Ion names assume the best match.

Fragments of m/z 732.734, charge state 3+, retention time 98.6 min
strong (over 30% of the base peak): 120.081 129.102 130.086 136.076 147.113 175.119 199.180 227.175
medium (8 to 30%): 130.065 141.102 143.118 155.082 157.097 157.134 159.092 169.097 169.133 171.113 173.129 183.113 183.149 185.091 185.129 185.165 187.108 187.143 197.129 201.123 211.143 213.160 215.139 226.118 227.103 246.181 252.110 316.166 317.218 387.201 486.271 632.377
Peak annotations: y1 +K (147.11); y2 +V (246.18); y3 +A (317.22); y6 +PAF (632.38); b2 +IL (227.18); y1-H2O (129.10); y1-NH3 (130.09); a2 (199.18); PA-CO internal (141.10); AV-CO internal (143.12); PA internal (169.10); VP-CO internal (169.13); AV internal (171.11); VI-CO internal (185.17); SV internal (187.11); LT-CO internal (187.14); VP internal (197.13); VI internal (213.16); LT internal (215.14); HN internal (252.11); PAF internal (316.17); PAFA internal (387.20); PAFAV internal (486.27); Imm-F (120.08); Imm-W (159.09)
Top hit: ILTTANDVIHNWSVPAFAVK (confidence 0.90)
Matched intensity: 71% | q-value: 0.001 | Protein match: Cytochrome c oxidase subunit 2 (coxB, A0ABX1TTP6) | Residues the ladder does not order: T3-V14, P15-F17

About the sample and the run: Experimental condition: organism: wastewater treatment plant microbial community; extract: total protein, tryptic peptides. Peptides were produced with trypsin as the protease. Fragmentation was carried out by HCD, with Q Exactive Plus as the instrument.